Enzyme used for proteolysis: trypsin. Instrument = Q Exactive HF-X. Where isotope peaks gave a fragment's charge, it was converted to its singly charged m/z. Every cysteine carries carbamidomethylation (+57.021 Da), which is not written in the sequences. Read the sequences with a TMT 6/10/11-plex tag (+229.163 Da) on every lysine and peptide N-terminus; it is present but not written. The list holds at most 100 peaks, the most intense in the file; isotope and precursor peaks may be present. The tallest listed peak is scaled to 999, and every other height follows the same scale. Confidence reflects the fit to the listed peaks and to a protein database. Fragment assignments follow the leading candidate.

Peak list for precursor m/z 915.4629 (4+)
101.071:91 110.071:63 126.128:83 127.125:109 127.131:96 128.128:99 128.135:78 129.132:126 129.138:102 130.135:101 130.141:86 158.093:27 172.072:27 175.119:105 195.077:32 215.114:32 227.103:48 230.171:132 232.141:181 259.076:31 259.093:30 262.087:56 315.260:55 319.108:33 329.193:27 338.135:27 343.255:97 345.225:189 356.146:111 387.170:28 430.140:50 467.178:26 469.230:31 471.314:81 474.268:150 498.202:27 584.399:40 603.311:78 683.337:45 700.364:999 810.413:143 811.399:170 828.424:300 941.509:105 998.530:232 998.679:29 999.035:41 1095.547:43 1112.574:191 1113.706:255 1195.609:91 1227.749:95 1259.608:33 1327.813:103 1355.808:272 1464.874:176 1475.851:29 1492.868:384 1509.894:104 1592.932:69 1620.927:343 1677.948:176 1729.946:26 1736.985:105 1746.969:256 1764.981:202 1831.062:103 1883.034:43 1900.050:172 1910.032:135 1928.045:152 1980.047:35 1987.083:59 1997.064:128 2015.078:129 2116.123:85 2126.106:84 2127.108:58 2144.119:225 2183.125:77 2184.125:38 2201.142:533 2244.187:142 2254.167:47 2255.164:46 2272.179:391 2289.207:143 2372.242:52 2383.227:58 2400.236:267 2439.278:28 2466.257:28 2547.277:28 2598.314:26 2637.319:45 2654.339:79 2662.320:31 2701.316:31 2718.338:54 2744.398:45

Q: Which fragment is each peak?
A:
175.119,y1 +R
232.141,y2 +G
345.225,y3 +I
474.268,y4 +E
603.311,y5 +E
700.364,y6 +P
828.424,y7 +Q
941.509,y8 +I
998.530,y9 +G
1112.574,y10 +N
1259.608,y11 +M[Oxidation]
343.255,b1 +I
471.314,b2 +Q
584.399,b3 +L
998.679,b5 +GK
1113.706,b6 +D
1227.749,b7 +N
1355.808,b8 +Q
1492.868,b9 +H
1620.927,b10 +Q
1677.948,b11 +G
1764.981,b12 +S
1928.045,b13 +Y
2015.078,b14 +S
2144.119,b15 +E
2201.142,b16 +G
2272.179,b17 +A
2400.236,b18 +Q
2547.277,b19 +M[Oxidation]
2718.338,b21 +NG
158.093,y1-17
215.114,y2-17
683.337,y6-17
810.413,y7-18
811.399,y7-17
1095.547,y10-17
1195.609,y11-64
1475.851,b9-17
1746.969,b12-18
1910.032,b13-18
1997.064,b14-18
2126.106,b15-18
2183.125,b16-18
2254.167,b17-18
2383.227,b18-17
2654.339,b21-64
2701.316,b21-17
315.260,a1
1327.813,a8
1464.874,a9
1592.932,a10
1736.985,a12
1900.050,a13
1987.083,a14
2116.123,a15
2244.187,a17
2372.242,a18
172.072,int. NG
227.103,int. PE
259.093,int. EE
262.087,int. M[Oxidation]N
319.108,int. M[Oxidation]NG
338.135,int. SYS
356.146,int. PEE
467.178,int. SYSE
469.230,int. PEEI
101.071,Imm-Q
110.071,Imm-H
230.171,tag ion
126.128,tag reporter
127.125,tag reporter
127.131,tag reporter
128.128,tag reporter
128.135,tag reporter
129.132,tag reporter
129.138,tag reporter
130.135,tag reporter
130.141,tag reporter
2127.108,b15-18+i
2184.125,b16-18+i
2255.164,b17-18+i

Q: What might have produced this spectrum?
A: IQLGKDNQHQGSYSEGAQM[Oxidation]NGIQPEEIGR
Estimated probability: 0.99

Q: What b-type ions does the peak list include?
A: b1, b2, b3, b5, b6, b7, b8, b9, b10, b11, b12, b13, b14, b15, b16, b17, b18, b19 and b21.

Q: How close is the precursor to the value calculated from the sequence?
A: Error +0.4 ppm vs. calculated m/z 915.4626.